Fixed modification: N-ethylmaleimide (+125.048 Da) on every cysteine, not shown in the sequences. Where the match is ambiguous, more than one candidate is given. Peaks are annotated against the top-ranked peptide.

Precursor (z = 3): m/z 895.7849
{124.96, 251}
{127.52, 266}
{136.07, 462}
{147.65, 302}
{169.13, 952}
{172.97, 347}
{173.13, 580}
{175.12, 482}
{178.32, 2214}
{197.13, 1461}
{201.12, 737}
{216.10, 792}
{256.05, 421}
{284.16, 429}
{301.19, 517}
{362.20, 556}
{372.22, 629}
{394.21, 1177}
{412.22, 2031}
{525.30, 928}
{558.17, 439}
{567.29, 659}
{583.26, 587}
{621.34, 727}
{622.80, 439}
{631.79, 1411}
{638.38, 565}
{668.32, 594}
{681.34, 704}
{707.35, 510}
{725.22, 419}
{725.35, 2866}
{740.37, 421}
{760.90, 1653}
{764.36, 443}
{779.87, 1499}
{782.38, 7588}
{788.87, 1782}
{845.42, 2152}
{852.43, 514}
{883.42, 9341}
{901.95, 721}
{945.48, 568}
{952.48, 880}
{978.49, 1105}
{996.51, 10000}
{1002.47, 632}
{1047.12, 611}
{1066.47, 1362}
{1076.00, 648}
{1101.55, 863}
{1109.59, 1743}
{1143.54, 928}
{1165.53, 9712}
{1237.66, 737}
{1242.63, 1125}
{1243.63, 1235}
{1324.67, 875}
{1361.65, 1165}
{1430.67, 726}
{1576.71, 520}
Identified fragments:
| m/z | ion |
|---|---|
| 175.12 | y1 +R |
| 567.29 | y5 |
| 725.35 | y7 +GT |
| 782.38 | y8 +G |
| 883.42 | y9 +T |
| 996.51 | y10 +L |
| 1109.59 | y11 +I |
| 1237.66 | y12 +Q |
| 1324.67 | y13 +S |
| 760.90 | y15^2 +PV |
| 1066.47 | b9 |
| 1165.53 | b10 +V |
| 583.26 | b10^2 |
| 631.79 | b11^2 +P |
| 1361.65 | b12 +V |
| 681.34 | b12^2 |
| 788.87 | b14^2 +SQ |
| 845.42 | b15^2 +I |
| 901.95 | b16^2 +L |
| 952.48 | b17^2 +T |
| 707.35 | y7-H2O |
| 764.36 | y8-H2O |
| 978.49 | y10-H2O |
| 1002.47 | b9-CH4SO |
| 1430.67 | b13-H2O |
| 779.87 | b14-H2O^2 |
| 169.13 | internal VP-CO |
| 173.13 | internal SL-CO |
| 197.13 | internal VP |
| 201.12 | internal SL |
| 216.10 | internal SQ |
| 284.16 | internal PVS |
| 412.22 | internal PVSQ |
| 525.30 | internal PVSQI |
| 621.34 | internal PHSSLV |
| 638.38 | internal PVSQIL |
| 136.07 | imm(Y) |
Proposed peptide: YSM(+15.99)FPHSSLVPVSQILTGGTSSFAR
P(correct): 99%
PTMs: oxidation on M3
Matched intensity: 82%
Bond coverage: 12 of 24
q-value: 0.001
Measured neutral mass: 2684.333 Da
Stretches of unproven order: Y1-L9, G19-T20, S21-A24

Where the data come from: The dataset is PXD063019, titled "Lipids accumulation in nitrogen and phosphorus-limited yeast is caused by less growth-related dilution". Species listed for the study: Yarrowia lipolytica and Rhodotorula toruloides. Enzyme: trypsin. The fragmentation method was HCD.